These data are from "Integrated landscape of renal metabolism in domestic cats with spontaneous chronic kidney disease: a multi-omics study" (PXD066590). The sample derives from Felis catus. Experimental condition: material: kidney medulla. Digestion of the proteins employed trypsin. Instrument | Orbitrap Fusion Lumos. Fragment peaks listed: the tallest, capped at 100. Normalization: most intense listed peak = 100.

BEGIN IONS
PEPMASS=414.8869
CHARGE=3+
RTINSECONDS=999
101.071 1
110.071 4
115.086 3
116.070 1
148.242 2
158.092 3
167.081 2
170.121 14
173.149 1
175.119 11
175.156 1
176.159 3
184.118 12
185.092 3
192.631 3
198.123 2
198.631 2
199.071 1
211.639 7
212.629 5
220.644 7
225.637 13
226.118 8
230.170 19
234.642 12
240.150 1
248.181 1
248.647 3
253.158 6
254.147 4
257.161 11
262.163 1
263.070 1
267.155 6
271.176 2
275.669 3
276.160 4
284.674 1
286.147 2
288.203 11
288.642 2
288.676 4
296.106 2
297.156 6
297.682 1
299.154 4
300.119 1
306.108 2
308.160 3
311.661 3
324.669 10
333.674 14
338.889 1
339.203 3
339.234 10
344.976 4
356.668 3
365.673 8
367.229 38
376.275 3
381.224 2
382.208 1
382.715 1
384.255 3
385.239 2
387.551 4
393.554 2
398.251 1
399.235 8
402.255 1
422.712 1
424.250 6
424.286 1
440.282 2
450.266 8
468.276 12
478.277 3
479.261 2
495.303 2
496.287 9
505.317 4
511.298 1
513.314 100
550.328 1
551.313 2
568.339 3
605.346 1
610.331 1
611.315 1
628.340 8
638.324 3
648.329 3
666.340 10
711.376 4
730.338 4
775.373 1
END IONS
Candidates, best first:
1. (+229.16)-HTM(+15.99)DPQLR (0.99)
Theoretical neutral mass: 1241.6389 Da; Error: -0.1 ppm; Share of listed intensity explained: 66%; Bonds covered: 6 of 7; Species: Felis catus; Observed mass: 1241.639 Da
Matched peaks: 513.31 -> y4 | 367.23 -> b1 | 230.17 -> tag ion | 225.64 -> b2-18^2 | 184.12 -> b1^2 | 468.28 -> b2 | 234.64 -> b2^2 | 175.12 -> y1 | 257.16 -> y4^2 | 288.20 -> y2 | 339.23 -> a1 | 666.34 -> b4-64 | 496.29 -> y4-17 | 628.34 -> y5 | 450.27 -> b2-18 | 365.67 -> b4^2 | 226.12 -> internal-PQ | 399.24 -> y3-17 | 110.07 -> immonium H | 730.34 -> b4 | 299.15 -> b3-18^2 | 711.38 -> y6-64 | 308.16 -> b3^2 | 356.67 -> b4-18^2 | 248.65 -> y4-17^2 | 339.20 -> internal-PQL | 158.09 -> y1-17 | 271.18 -> y2-17 | 495.30 -> y4-18 | 440.28 -> a2 | 551.31 -> b3-64 | 393.55 -> parent-64^3 | 198.12 -> internal-PQ-28 | 398.25 -> y3-18 | 775.37 -> y6 | 611.32 -> y5-17 | 101.07 -> immonium Q | 263.07 -> internal-M(+15.99)D | 610.33 -> y5-18